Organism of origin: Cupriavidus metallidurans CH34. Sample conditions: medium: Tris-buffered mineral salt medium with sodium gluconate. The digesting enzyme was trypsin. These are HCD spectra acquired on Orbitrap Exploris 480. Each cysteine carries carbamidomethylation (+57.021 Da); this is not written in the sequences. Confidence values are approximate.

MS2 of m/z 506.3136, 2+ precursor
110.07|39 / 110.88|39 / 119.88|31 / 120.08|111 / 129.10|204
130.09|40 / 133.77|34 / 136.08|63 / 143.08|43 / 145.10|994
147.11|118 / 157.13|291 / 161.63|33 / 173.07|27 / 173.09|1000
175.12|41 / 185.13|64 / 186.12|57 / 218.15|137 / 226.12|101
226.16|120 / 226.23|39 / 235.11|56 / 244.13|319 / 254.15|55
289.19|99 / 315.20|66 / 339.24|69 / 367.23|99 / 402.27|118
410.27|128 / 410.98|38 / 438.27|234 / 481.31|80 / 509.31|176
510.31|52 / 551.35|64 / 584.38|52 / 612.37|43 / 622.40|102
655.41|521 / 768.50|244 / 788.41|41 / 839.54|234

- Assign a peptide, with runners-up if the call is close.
  KDIAPGLVAK
Confidence: very high

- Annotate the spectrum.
  129.10 y1-H2O | 130.09 y1-NH3 | 147.11 y1 | 218.15 y2 | 226.12 b2-H2O | 244.13 b2 | 254.15 b5-H2O(2+) | 367.23 int PGLV | 438.27 int PGLVA | 584.38 y6 | 655.41 y7 | 768.50 y8